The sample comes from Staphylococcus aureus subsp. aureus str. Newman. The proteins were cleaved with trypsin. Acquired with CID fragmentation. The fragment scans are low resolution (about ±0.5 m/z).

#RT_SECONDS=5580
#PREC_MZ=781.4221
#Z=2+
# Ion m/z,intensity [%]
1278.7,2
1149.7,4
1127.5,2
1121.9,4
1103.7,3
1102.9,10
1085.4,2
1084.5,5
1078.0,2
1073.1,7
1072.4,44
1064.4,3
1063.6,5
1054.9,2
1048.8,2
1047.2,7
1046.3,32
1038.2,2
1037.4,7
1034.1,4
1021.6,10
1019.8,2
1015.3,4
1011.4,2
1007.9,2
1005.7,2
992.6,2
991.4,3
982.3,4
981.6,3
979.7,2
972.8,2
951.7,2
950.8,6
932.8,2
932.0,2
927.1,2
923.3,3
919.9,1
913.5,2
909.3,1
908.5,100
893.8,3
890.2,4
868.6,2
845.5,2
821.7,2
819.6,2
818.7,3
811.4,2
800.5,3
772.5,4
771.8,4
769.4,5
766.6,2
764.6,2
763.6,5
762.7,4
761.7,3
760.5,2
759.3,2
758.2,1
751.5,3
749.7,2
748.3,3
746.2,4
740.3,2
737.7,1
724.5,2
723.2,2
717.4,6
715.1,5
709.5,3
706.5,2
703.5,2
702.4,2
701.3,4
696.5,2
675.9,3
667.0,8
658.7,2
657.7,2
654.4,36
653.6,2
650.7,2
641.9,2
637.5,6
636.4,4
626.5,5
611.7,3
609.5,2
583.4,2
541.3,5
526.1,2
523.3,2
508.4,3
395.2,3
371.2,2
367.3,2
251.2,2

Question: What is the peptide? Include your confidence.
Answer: GIIEQIPPMYSSVK
Match probability: 0.99

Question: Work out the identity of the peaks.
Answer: b4-H2O = 395.2 | b5-H2O = 523.3 | b5 = 541.3 | a6 = 626.5 | b6-H2O = 636.4 | b6-NH3 = 637.5 | b6 = 654.4 | b7 = 751.5 | prec-H2O++ = 772.5 | y8 = 908.5 | y8 isotope = 909.3 | y9 = 1021.6 | y10 = 1149.7 | y11 = 1278.7

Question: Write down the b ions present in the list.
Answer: b5, b6 and b7.

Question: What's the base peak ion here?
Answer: The peak at m/z 908.5 comes from y8, that is, the last 8 residues (PPMYSSVK), charge 1+.

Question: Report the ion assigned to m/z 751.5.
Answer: m/z 751.5 = b7; the first 7 residues (GIIEQIP), charge 1+.